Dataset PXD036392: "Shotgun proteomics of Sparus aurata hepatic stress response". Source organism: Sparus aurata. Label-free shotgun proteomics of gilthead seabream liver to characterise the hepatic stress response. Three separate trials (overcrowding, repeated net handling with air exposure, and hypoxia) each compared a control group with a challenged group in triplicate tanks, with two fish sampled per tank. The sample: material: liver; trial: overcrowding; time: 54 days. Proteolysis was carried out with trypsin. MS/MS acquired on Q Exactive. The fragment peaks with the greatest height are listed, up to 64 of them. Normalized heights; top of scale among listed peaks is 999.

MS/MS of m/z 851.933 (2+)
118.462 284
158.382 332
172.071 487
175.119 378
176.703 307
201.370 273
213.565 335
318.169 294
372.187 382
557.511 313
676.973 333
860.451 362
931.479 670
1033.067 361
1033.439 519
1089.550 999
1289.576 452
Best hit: GNVTEISAADKAEELR
Confidence: good, 90%
Formula: C70H119N21O28 | Bond coverage: 6 of 15 | From protein: Xaa-Pro aminopeptidase 1 (XPNPEP1, A0A671WIK1) | Measured neutral mass: 1701.851 Da | Residues the ladder does not order: G1-N2, V3-T4, E5-I6, S7-A8, D10-L15
Annotated peaks: 172.071 b2, 175.119 y1, 372.187 b4, 860.451 y7, 931.479 y8, 1089.550 y10